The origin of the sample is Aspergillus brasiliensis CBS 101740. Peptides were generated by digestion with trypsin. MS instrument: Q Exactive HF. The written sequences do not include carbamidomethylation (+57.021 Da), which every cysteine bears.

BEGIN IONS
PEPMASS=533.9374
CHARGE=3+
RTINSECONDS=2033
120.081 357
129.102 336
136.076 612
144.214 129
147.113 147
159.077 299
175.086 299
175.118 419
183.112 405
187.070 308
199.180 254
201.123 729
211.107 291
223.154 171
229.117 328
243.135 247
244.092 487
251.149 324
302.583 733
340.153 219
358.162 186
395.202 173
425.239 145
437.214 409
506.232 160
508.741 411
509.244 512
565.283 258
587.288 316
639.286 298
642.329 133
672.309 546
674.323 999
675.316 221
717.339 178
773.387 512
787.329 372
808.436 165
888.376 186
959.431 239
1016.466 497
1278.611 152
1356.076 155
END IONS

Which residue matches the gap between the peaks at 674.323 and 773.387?
Observed 99.064, residue mass 99.068, matched to valine (V).

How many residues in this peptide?
It contains 15 residues.

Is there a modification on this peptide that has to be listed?
None to report.

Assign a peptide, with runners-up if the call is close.
EVELLGGEVSSTHSR (firm, 99%)

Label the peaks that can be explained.
- 674.323: y6
- 201.123: a2
- 509.244: y10^2+ 13C
- 773.387: y7
- 1016.466: y10
- 244.092: int. GGE
- 175.118: y1
- 508.741: y10^2+
- 229.117: b2
- 587.288: y5
- 211.107: b2-H2O
- 565.283: y11^2+
- 340.153: b3-H2O
- 358.162: b3

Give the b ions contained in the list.
b2 and b3.